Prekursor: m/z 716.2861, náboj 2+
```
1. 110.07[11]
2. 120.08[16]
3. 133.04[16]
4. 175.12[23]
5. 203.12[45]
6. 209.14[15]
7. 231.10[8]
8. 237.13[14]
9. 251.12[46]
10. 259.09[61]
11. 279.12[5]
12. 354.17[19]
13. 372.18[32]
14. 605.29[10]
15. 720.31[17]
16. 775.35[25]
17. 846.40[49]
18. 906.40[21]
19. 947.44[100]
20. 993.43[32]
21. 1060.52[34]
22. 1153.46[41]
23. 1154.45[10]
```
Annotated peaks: y1 = 175.12 | y5 = 605.29 | y6 = 720.31 | y7 = 906.40 | y8 = 993.43 | y9 = 1153.46 | b2 = 279.12 | a2 = 251.12 | imm(F) = 120.08 | imm(C(cam)) = 133.04
Putative IDs:
  FMC[+57.0215]SWDTEEAR	99%
Calculated mass: 1430.5595 Da | Precursor mass error: -1.3 ppm | Explained intensity: 35% | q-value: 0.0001 | Neutral mass: 1430.558 Da
Probably co-isolated: EELLTADDELQR/2 at m/z 716.35, with b2 = 259.09 | b3 = 372.18 | y7 = 846.40 | y8 = 947.44 | y9 = 1060.52

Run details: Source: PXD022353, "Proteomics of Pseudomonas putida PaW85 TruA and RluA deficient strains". Sample: Pseudomonas putida KT2440. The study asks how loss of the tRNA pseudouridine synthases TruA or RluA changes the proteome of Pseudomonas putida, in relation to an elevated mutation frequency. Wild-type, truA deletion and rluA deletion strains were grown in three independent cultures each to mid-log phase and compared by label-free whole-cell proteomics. Peptides were generated by digestion with trypsin. The instrument used was LTQ Orbitrap XL.